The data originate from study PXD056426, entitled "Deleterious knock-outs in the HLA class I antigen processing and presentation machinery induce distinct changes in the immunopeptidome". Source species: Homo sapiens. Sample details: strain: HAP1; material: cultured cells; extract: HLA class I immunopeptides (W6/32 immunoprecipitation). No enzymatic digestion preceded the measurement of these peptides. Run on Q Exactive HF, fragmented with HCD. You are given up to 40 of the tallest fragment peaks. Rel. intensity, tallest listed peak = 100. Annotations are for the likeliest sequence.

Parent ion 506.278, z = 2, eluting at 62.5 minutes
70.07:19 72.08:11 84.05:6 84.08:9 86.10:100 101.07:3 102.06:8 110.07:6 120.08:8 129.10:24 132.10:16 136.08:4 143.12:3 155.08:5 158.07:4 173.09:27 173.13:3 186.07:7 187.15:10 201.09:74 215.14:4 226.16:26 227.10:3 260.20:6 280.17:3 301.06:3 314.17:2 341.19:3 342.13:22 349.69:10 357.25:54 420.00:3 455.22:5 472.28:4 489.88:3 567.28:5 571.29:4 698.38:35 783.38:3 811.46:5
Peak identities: 132.10 (y1), 260.20 (y2), 357.25 (y3), 472.28 (y4), 698.38 (y6), 349.69 (y6(2+)), 811.46 (y7), 201.09 (b2), 314.17 (b3), 173.09 (a2), 226.16 (int(PK)), 227.10 (int(PE)), 341.19 (int(DPK)), 342.13 (int(PED)), 455.22 (int(IPED)), 567.28 (int(PEDPK)), 70.07 (immonium P), 84.05 (immonium E-H2O), 84.08 (immonium K-NH3), 86.10 (immonium L/I), 102.06 (immonium E)
Proposed sequence: AEIPEDPKL (99%)
Chemical formula: C45H74N10O16 | Theoretical neutral mass: 1010.5284 Da | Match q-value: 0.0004 | From protein: Dedicator of cytokinesis protein 6 (DOCK6, Q96HP0)